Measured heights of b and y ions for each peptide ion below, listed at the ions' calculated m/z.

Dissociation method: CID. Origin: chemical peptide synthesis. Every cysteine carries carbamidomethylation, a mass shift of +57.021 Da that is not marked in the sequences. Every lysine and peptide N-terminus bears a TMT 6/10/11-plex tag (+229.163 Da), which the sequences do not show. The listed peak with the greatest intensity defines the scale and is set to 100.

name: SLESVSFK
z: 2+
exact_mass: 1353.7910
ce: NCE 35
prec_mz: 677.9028
Mass | Abund | Ion
:-: | :-: | :-:
317.202 | 27 | b1
376.276 | 33 | y1
430.286 | 26 | b2
523.344 | 36 | y2
559.329 | 83 | b3
610.376 | 96 | y3
646.361 | 55 | b4
709.445 | 34 | y4
745.429 | 43 | b5
796.477 | 100 | y5
832.461 | 30 | b6
925.519 | 50 | y6
979.530 | 12 | b7
1038.603 | 37 | y7

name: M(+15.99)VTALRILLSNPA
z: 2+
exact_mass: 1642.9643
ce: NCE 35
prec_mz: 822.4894
Mass | Abund | Ion
:-: | :-: | :-:
301.151 | 12 | y3
377.206 | 6 | b1
388.183 | 2 | y4
442.272 | 2 | y8(2+)
459.276 | 3 | b6(2+)
476.274 | 2 | b2
498.814 | 2 | y9(2+)
501.267 | 6 | y5
515.818 | 2 | b7(2+)
572.360 | 9 | b8(2+)
577.322 | 4 | b3
614.351 | 32 | y6
628.902 | 12 | b9(2+)
634.390 | 6 | y12(2+)
648.359 | 7 | b4
672.418 | 16 | b10(2+)
727.435 | 10 | y7
729.439 | 100 | b11(2+)
761.443 | 9 | b5
777.966 | 100 | b12(2+)
883.536 | 5 | y8
917.544 | 4 | b6
996.620 | 5 | y9
1030.628 | 4 | b7
1067.657 | 8 | y10
1143.712 | 7 | b8
1168.705 | 14 | y11
1256.796 | 7 | b9
1267.773 | 12 | y12
1343.828 | 9 | b10
1457.871 | 10 | b11

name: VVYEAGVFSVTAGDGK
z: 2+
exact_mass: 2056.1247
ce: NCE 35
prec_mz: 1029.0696
Mass | Abund | Ion
:-: | :-: | :-:
329.239 | 17 | b1
376.276 | 4 | y1
428.307 | 28 | b2
433.297 | 100 | y2
548.324 | 6 | y3
591.370 | 25 | b3
605.346 | 22 | y4
676.383 | 19 | y5
720.413 | 60 | b4
733.888 | 1 | y13(2+)
777.430 | 49 | y6
791.450 | 42 | b5
848.472 | 54 | b6
876.499 | 19 | y7
947.540 | 74 | b7
963.531 | 41 | y8
1094.608 | 37 | b8
1110.599 | 72 | y9
1181.640 | 18 | b9
1209.668 | 14 | y10
1266.689 | 44 | y11
1280.709 | 7 | b10
1337.726 | 42 | y12
1381.756 | 11 | b11
1452.794 | 4 | b12
1466.769 | 17 | y13
1509.815 | 3 | b13
1624.842 | 45 | b14
1629.832 | 23 | y14
1681.864 | 2 | b15
1728.901 | 16 | y15